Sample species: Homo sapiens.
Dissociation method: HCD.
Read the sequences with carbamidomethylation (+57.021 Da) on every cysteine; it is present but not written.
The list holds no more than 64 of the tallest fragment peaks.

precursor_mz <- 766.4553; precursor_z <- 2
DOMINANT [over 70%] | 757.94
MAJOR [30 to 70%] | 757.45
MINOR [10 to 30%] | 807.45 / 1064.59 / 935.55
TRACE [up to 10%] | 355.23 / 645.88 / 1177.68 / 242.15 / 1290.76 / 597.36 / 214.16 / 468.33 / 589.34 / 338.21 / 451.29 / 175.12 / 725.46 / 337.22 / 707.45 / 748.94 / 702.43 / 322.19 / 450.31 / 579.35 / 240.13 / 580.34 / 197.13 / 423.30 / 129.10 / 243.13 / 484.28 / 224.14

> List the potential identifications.
1. QLLLEKPFQIFR	99%

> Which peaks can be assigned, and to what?
175.12 (y1), 322.19 (y2), 807.45 (y6), 935.55 (y7), 1064.59 (y8), 1177.68 (y9), 589.34 (y9 2+), 1290.76 (y10), 645.88 (y10 2+), 702.43 (y11 2+), 242.15 (b2), 355.23 (b3), 597.36 (b5), 725.46 (b6), 224.14 (b2-H2O), 337.22 (b3-H2O), 338.21 (b3-NH3), 450.31 (b4-H2O), 451.29 (b4-NH3), 579.35 (b5-H2O), 707.45 (b6-H2O), 214.16 (a2), 757.45 (p-H2O 2+), 757.94 (p-NH3 2+), 243.13 (internal-LE)

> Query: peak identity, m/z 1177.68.
The ion y9 accounts for m/z 1177.68: the last 9 residues (LEKPFQIFR), charge 1+.

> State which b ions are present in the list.
b2, b3, b5 and b6.

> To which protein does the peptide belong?
Protocadherin beta-7 (PCDHB7, Q9Y5E2), residues 107 to 118.

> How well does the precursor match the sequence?
Theoretical m/z 766.4534; mass error +2.5 ppm.